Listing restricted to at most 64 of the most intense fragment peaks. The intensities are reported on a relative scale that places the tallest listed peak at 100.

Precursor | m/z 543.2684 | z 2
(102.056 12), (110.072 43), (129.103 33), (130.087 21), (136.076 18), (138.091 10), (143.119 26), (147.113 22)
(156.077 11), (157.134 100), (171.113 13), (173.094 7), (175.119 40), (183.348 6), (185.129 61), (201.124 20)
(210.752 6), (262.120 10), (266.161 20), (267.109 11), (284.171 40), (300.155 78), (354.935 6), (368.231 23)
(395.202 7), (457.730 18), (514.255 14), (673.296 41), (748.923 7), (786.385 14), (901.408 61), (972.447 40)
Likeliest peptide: LADLMEEHK, 99%
Modifications: none
Calculated mass: 1084.5223 Da
Error: -0.0 ppm
Intensity explained: 72%
Source protein: Putative aldehyde dehydrogenase DhaS (dhaS, O34660)
Location: 90-98
Species: Bacillus subtilis
Stretches of unproven order: M5-E7
Peak labels: 102.056 = imm. E, 110.072 = imm. H, 129.103 = y1-H2O, 130.087 = y1-NH3, 147.113 = y1, 157.134 = a2, 185.129 = b2, 266.161 = y2-H2O, 267.109 = internal EH, 284.171 = y2, 300.155 = b3, 395.202 = y3-H2O, 673.296 = y5, 786.385 = y6, 901.408 = y7, 972.447 = y8

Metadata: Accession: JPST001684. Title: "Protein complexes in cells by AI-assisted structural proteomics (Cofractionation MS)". Origin (species): Bacillus subtilis subsp. subtilis str. 168. The study maps protein–protein interactions in Bacillus subtilis by combining in-cell crosslinking MS, co-fractionation MS and AlphaFold-Multimer structure prediction. In this co-fractionation dataset, lysates of cells crosslinked in vivo with DSSO and of untreated cells (three replicates each) were separated by size exclusion chromatography and fractions analysed by label-free LC-MS/MS to compare co-elution profiles. Sample details: strain: 168. The protease here was trypsin. Mass spectrometer used: Q Exactive.